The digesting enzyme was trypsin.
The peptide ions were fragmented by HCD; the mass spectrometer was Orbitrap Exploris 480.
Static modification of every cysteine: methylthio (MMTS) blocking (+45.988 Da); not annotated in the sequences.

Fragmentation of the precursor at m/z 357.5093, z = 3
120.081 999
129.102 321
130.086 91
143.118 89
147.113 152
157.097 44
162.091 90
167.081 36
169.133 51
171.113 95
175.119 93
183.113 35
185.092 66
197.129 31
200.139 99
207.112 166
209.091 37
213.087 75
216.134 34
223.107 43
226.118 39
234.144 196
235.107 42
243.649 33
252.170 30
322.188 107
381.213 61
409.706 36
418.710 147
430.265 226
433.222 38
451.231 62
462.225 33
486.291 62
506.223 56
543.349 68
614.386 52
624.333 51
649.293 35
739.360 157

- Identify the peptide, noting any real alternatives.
  FSPDDKFSK - 0.99

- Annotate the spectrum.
  147.113 = y1; 234.144 = y2; 381.213 = y3; 624.333 = y5; 739.360 = y6; 418.710 = y7²⁺; 462.225 = y8²⁺; 235.107 = b2; 129.102 = y1-H2O; 130.086 = y1-NH3; 216.134 = y2-H2O; 409.706 = y7-H2O²⁺; 207.112 = a2; 157.097 = internal-SP-CO; 167.081 = internal-SP-H2O; 185.092 = internal-SP; 213.087 = internal-PD; 506.223 = internal-DDKF; 120.081 = immonium F